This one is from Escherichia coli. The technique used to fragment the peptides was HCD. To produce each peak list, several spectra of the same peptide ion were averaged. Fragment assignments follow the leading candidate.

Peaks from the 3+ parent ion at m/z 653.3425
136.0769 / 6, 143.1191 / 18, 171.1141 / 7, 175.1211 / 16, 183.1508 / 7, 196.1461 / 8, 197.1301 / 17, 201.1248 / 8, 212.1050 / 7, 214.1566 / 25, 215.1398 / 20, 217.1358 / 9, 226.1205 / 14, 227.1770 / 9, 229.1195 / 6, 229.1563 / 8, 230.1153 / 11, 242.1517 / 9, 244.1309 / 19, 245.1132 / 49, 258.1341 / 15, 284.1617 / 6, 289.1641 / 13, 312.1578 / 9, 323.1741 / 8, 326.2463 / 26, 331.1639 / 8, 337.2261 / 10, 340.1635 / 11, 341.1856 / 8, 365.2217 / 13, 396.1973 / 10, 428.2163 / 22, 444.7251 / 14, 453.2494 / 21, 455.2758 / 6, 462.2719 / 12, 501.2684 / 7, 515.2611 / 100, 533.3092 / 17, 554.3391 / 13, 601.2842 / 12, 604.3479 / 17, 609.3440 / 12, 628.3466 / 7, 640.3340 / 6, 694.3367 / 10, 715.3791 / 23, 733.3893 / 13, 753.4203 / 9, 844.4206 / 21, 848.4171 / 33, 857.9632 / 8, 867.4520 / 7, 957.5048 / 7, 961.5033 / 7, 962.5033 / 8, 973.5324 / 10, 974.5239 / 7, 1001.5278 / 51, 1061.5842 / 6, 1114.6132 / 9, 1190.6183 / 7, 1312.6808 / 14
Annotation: 175.1211 is y1 | 258.1341 is y5++ | 289.1641 is y3 | 396.1973 is b7++ | 444.7251 is b8++ | 455.2758 is internal-FPPL | 501.2684 is b9++ | 515.2611 is y5 | 628.3466 is y6 | 694.3367 is b6 | 715.3791 is y7 | 844.4206 is y8 | 957.5048 is y9 | 973.5324 is a9 | 974.5239 is a9 iso1 | 1001.5278 is b9 | 1114.6132 is b10 | 1312.6808 is b12-H2O
Possible identities:
- DAGFRFPPLIESIPEGGR	0.99
Modifications: none
Calculated monoisotopic mass: 1957.0058 Da
Matched intensity: 36%
Backbone bonds with an ion: 10 of 17
Residues the ladder does not order: D1-F6, P14-E15